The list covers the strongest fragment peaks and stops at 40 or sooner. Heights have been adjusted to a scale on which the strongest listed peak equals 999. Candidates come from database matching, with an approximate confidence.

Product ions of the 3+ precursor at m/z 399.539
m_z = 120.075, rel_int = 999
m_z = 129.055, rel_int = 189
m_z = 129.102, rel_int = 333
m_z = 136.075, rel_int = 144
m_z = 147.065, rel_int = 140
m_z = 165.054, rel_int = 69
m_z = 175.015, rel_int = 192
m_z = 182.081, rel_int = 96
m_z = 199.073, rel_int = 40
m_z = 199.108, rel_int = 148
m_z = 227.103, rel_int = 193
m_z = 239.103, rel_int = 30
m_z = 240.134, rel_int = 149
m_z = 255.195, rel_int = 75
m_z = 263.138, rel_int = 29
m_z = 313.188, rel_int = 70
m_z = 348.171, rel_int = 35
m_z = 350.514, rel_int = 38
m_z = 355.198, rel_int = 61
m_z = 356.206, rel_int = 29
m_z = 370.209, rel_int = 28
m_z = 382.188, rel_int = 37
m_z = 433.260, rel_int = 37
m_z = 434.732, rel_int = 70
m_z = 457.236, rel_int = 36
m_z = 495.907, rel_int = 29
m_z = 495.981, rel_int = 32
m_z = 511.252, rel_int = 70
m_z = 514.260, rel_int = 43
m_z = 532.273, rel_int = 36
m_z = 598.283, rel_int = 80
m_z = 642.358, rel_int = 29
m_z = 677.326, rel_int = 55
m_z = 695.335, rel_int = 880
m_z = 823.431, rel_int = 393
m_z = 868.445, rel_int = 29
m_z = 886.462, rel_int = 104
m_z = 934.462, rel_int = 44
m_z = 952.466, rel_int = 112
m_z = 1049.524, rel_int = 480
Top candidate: FPEKPSKGSGY
Confidence: 0.99
Calculated mass: 1195.5873 Da; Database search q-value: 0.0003; Organism: Homo sapiens; Precursor neutral mass: 1195.595 Da; Stretches of unproven order: K7-S9
Ion assignments:
y_1	182.081
y_2	239.103
y_5	511.252
y_6	598.283
y_7	695.335
y_7 2+	348.171
y_8	823.431
y_9	952.466
y_10	1049.524
y_10 3+	350.514
y_7-H2O	677.326
y_9-H2O	934.462
int. PE-CO	199.108
int. PE	227.103
int. KPS	313.188
int. PEK	355.198
int. PSKG	370.209
int. PSKGSG	514.260
immonium Y	136.075

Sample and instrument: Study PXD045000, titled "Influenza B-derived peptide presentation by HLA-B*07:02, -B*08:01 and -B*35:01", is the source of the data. The sample is from Homo sapiens. Undigested sample; no protease applied. Acquisition was done on Q Exactive.